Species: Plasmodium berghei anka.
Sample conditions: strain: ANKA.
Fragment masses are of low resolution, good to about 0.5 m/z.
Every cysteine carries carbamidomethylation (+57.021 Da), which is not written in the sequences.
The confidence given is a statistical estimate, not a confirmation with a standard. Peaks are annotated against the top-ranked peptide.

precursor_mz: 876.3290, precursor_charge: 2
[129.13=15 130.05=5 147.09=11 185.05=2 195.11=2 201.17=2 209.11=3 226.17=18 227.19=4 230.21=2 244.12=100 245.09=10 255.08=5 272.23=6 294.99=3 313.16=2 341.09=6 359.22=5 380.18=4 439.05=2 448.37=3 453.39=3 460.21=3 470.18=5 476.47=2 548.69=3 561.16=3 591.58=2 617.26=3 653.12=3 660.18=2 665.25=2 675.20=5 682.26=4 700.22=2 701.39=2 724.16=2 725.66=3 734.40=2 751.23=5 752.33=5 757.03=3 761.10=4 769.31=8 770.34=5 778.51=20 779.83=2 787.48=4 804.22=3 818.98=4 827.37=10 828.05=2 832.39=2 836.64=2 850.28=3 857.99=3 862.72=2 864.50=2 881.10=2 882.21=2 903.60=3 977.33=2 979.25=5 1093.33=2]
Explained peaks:
y1 +K	147.09
y3 +DP	359.22
y4 +T	460.21
b2 +DR	272.23
b3 +S(ph)	439.05
b5 +EN	682.26
y1-H2O	129.13
y2-H2O	226.17
b2-NH3	255.08
b4-H3PO4	470.18
b5-NH3	665.25
b6-H3PO4	751.23
b7-H3PO4	850.28
b8-H3PO4	979.25
b9-H3PO4	1093.33
y2 or a2	244.12
parent-H3PO4^2	827.37
Best match: DRS(ph)ENS(ph)VENTTDPK
Confidence: 99%
Mods: phosphorylation on S3 and phosphorylation on S6 | Calculated monoisotopic mass: 1750.6448 Da | Share of listed intensity explained: 54% | Backbone bonds with an ion: 6 of 13 | Residues the ladder does not order: D1-R2, E4-N5, S6-T10, D12-P13